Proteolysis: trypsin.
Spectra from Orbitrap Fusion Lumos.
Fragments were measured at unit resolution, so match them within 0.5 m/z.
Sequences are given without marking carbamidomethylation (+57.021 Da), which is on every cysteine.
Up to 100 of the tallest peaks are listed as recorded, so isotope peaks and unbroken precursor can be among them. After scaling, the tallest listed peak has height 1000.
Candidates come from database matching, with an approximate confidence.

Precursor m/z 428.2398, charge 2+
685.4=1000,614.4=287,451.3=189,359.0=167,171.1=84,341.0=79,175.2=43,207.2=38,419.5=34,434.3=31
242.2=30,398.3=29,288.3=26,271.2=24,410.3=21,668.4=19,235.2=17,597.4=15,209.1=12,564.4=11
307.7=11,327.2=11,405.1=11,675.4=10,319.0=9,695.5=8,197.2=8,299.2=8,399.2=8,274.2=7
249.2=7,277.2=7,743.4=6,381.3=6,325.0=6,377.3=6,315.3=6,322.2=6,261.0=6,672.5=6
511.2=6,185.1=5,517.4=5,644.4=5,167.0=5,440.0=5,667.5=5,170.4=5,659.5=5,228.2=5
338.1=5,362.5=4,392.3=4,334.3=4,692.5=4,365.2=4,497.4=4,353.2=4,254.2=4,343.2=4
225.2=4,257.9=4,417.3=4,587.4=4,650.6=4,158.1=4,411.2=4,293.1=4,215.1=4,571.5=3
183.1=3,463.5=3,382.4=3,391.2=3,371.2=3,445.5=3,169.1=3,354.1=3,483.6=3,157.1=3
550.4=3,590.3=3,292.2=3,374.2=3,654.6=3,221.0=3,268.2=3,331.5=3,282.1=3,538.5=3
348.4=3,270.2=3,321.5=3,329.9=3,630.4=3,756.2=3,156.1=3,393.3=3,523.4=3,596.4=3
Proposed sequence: GIAYYLR
Probability: 99%
Modifications: none | Calculated monoisotopic mass: 854.4650 Da | Mass error: +0.0 ppm | Bonds covered: 5 of 6 | Measured neutral mass: 854.465 Da | Residues whose order the peaks leave open: G1-I2
Assignments: b2 at 171.1, y1 at 175.2, b3 at 242.2, y2-NH3 at 271.2, y2 at 288.3, parent-H2O++ at 419.5, y3-NH3 at 434.3, y3 at 451.3, y4 at 614.4, y5 at 685.4